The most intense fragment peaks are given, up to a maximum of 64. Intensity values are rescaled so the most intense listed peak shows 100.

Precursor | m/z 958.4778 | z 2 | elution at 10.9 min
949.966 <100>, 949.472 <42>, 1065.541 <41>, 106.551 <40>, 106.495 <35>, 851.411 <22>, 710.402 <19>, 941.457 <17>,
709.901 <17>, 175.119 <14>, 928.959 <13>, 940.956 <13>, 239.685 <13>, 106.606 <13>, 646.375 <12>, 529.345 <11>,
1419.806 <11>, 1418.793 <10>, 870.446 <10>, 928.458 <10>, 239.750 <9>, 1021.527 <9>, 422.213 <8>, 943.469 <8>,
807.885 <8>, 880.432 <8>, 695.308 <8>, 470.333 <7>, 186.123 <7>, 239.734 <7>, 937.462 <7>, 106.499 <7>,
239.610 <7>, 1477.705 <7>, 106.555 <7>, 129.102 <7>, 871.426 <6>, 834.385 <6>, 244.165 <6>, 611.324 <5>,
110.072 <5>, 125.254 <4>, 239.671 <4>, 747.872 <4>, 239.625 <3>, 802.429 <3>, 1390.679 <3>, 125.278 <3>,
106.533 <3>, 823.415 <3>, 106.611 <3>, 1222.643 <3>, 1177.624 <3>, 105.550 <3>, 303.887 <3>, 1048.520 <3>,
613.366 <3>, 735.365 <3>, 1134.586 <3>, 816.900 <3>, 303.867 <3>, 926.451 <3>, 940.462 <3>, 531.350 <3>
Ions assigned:
mz,ion
949.966,precursor-NH3++
949.472,precursor-H2O++
1065.541,y10+
851.411,b9+
175.119,y1+
422.213,b5+
807.885,y15-NH3++
695.308,b8+
1477.705,y14-NH3+
834.385,b9-NH3+
611.324,y11++
110.072,H immonium
747.872,y14++
1390.679,y13-NH3+
823.415,a9+
1048.520,y10-NH3+
735.365,b15++
Likeliest peptide: GAGVHSGERPPHSLSSNAR
Confidence: high
Chemical formula: C78H126N30O27 | Theoretical neutral mass: 1914.9409 Da | Precursor error: +0.1 ppm | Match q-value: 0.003 | Measured neutral mass: 1914.941 Da | Order taken from the database: G1-H5, S6-E8, P10-S15, S16-A18

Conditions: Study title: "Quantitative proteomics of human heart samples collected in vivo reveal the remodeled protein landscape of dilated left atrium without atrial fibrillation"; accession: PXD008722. Taxonomy: Homo sapiens. Sample conditions: material: right atrium biopsy; clinical group: mitral valve regurgitation; fraction: 12. Digest: trypsin. Spectra were recorded on Q Exactive using HCD fragmentation.